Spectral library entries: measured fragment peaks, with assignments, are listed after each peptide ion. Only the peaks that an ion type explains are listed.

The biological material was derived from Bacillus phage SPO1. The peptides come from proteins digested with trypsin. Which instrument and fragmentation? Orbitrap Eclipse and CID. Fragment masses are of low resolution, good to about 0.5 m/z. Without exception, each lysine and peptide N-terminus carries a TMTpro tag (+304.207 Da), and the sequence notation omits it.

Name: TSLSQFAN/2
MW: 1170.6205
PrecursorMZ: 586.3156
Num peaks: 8
204.03 444 y2
351.06 314 y3
565.91 333 y5
577.13 999 p-18(2+)
821.18 846 b5
968.29 844 b6
969.27 130 b6 13C
1039.29 451 b7
Conf.: 99%

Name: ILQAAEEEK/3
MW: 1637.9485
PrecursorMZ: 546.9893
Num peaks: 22
355.14 84 y3(2+)
365.65 120 b4(2+)
401.22 248 b5(2+)
410.74 90 y4-18(2+)
418.12 140 b1
419.55 158 y4(2+)
434.09 215 y1-17
451.19 921 y1
452.38 151 y1 13C
455.26 53 y5(2+)
465.79 478 b6(2+)
490.79 57 y6(2+)
530.39 685 b7(2+)
540.89 131 p-18(3+)
580.16 350 y2
581.31 69 y2 13C
585.77 289 b8-18(2+)
594.65 999 b8(2+)
659.23 83 b3
709.24 75 y3
710.21 33 y3 13C
730.22 72 b4
Conf.: 99%